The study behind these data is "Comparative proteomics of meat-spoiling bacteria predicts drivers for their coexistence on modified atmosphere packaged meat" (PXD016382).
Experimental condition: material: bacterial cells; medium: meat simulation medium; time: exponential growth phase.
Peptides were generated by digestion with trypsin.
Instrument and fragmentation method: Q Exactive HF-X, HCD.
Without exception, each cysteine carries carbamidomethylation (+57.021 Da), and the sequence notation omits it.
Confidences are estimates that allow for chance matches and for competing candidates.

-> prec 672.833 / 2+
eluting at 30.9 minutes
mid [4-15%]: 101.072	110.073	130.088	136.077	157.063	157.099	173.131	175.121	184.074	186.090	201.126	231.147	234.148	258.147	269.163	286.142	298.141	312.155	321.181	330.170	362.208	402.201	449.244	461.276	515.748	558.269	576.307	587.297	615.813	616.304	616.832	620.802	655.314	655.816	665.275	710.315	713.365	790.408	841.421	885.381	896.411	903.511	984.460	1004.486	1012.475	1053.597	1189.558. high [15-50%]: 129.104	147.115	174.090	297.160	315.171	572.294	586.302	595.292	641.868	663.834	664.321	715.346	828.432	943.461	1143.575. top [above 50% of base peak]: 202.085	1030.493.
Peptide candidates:
1) NSISDIEHQSSK | very high, 99%
Mods: none
Elemental formula: C54H89N17O23
Theoretical neutral mass: 1343.6317 Da
Intensity explained: 64%
Cleavages seen: 11 of 11
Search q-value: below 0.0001
Neutral mass: 1343.651 Da
Order not shown by the fragments: none
Fragment matches:
101.072 → imm Q
110.073 → imm H
129.104 → y1-H2O
130.088 → y1-NH3
147.115 → y1
173.131 → internal-SI-CO
174.090 → a2
184.074 → b2-H2O
201.126 → internal-SI
202.085 → b2
234.148 → y2
297.160 → b3-H2O
298.141 → b3-NH3
315.171 → b3
321.181 → y3
402.201 → b4
449.244 → y4
515.748 → y9 2+
572.294 → y10 2+
586.302 → y5
615.813 → y11 2+
664.321 → p-NH3 2+
715.346 → y6
828.432 → y7
943.461 → y8
1012.475 → y9-H2O
1030.493 → y9
1143.575 → y10